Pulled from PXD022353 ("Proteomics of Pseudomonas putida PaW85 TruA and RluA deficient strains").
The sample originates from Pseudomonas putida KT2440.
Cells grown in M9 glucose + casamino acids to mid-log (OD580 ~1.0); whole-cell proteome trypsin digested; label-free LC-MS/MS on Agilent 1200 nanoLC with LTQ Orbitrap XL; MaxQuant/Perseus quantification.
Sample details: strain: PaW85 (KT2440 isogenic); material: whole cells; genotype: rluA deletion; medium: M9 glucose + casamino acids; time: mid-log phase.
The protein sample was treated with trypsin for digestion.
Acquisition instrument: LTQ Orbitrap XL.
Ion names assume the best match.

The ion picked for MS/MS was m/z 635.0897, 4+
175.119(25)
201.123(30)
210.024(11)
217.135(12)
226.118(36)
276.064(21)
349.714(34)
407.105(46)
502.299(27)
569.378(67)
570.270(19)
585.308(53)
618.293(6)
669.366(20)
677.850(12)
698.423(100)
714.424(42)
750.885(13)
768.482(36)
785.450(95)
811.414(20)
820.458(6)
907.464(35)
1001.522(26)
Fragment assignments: 175.119 (y1 +R); 502.299 (y4 +DLV); 698.423 (y6 +PV); 349.714 (y6++); 785.450 (y7 +S); 1001.522 (y9 +SE); 585.308 (y11++ +PA); 750.885 (y14++ +FPS); 570.270 (b6); 811.414 (b8 +LQ); 907.464 (b9-NH3)
Putative peptide: NAGQQALQLLFPSPASESPVDLVR
Probability: 0.90
Molecular formula: C112H181N31O36 | Calculated monoisotopic mass: 2536.3286 Da | Error: +0.4 ppm | Matched intensity: 56%